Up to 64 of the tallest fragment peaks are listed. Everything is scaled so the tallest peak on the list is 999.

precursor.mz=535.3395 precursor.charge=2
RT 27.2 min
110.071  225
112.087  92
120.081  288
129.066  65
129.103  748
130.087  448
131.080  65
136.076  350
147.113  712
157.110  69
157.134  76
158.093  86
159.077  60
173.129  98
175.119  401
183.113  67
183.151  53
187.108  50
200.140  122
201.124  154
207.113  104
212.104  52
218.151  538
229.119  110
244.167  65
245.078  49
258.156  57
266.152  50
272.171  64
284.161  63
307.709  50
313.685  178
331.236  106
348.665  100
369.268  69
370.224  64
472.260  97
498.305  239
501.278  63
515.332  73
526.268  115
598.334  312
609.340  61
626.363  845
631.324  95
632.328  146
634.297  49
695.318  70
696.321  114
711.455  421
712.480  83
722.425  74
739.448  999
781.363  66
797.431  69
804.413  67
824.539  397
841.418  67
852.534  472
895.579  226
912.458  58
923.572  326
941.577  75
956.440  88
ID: RIVEQLLAK
Match confidence: 0.99
Monoisotopic mass: 1068.6655 Da; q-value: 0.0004; Residues whose order the peaks leave open: R1-E4
Marked peaks: 112.087 immonium R-NH3, 129.103 y1-H2O, 130.087 y1-NH3, 147.113 y1, 200.140 y2-H2O, 201.124 y2-NH3, 218.151 y2, 229.119 int(VE), 313.685 b5 2+, 331.236 y3, 370.224 b6 2+, 498.305 b4, 609.340 b5-NH3, 626.363 b5, 711.455 a6, 722.425 b6-NH3, 739.448 b6, 824.539 a7, 852.534 b7, 895.579 a8, 923.572 b8

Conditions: Proteins were proteolysed with trypsin. The peptide ions were fragmented by HCD.